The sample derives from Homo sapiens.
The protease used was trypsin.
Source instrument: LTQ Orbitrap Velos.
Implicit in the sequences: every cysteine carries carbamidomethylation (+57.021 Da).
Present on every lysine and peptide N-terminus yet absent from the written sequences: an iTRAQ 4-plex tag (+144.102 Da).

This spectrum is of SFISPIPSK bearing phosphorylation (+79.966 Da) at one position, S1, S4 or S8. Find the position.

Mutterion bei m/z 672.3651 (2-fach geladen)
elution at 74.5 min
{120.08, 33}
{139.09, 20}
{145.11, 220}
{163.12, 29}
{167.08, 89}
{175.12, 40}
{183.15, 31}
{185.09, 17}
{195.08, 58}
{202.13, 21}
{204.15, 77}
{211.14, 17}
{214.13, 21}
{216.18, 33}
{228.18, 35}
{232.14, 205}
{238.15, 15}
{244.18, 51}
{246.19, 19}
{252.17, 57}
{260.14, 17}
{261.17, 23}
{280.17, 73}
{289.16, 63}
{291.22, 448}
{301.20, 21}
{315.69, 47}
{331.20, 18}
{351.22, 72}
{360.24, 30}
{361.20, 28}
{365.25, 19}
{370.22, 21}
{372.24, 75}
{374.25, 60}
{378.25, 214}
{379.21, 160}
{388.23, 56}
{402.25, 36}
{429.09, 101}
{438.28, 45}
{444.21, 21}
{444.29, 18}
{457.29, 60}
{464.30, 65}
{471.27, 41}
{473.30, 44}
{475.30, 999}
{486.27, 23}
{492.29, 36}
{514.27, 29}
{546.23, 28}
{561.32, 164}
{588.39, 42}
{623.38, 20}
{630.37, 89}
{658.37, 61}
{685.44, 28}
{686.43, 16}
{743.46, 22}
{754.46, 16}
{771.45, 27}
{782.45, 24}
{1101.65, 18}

Judged by b1 at 232.14, b2 at 379.21 and b3 at 492.29, the fit is to S4 and not to S1. On the basis of y2 at 378.25, y3 at 475.30 and y4 at 588.39, the site that fits is S4, not S8. SFIS[+79.9663]PIPSK, modified at S4.

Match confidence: firm
Peak assignments:
ion	m/z
y1	291.22
y2	378.25
y3	475.30
y4	588.39
y5	685.44
b1	232.14
b2	379.21
b3	492.29
y2-18	360.24
y3-18	457.29
y6-98	754.46
b2-18	361.20
b4-98	561.32
b5-98	658.37
b6-98	771.45
a1	204.15
a2	351.22
a3	464.30
p-98^2+	623.38
internal PS-18	167.08
internal PI-28	183.15
internal PS	185.09
internal PI	211.14
Imm-F	120.08
cleaved tag	145.11